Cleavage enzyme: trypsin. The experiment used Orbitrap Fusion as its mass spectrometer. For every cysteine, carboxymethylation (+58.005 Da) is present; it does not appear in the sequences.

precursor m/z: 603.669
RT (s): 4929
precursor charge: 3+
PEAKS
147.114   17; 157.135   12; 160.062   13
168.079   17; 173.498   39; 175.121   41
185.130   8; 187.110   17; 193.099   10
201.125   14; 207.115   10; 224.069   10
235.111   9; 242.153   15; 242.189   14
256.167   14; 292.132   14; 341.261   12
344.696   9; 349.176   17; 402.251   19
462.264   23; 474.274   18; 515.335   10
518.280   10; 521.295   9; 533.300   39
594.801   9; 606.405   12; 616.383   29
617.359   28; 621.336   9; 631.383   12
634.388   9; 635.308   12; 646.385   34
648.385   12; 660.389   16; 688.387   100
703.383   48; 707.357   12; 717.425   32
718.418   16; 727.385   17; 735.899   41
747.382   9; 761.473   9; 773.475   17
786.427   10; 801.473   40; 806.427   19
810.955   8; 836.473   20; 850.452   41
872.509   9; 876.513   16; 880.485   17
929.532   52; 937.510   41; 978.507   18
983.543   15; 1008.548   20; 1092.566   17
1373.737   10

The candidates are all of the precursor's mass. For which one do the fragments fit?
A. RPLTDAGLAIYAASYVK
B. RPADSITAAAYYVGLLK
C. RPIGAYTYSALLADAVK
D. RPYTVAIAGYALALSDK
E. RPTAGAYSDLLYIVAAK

Answer: D (RPYTVAIAGYALALSDK).

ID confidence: 0.99
Ion assignments: {"147.114": "y1", "242.153": "internal-IAG", "256.167": "internal-AIA", "292.132": "internal-AGY", "344.696": "b6²⁺", "349.176": "y3", "462.264": "y4", "518.280": "b4", "533.300": "y5", "646.385": "y6", "660.389": "a6", "688.387": "b6", "717.425": "y7", "773.475": "a7", "801.473": "b7", "872.509": "b8", "880.485": "y8", "929.532": "b9", "937.510": "y9", "1008.548": "y10"}
Probably co-isolated: LKVPPAINQFTQALDR, charge 3, m/z 604.34; its peaks: y1 175.121, b2 242.189, b3 341.261, y4 474.274, b6 606.405, y6 703.383, y7 850.452, y8 978.507, y12 1373.737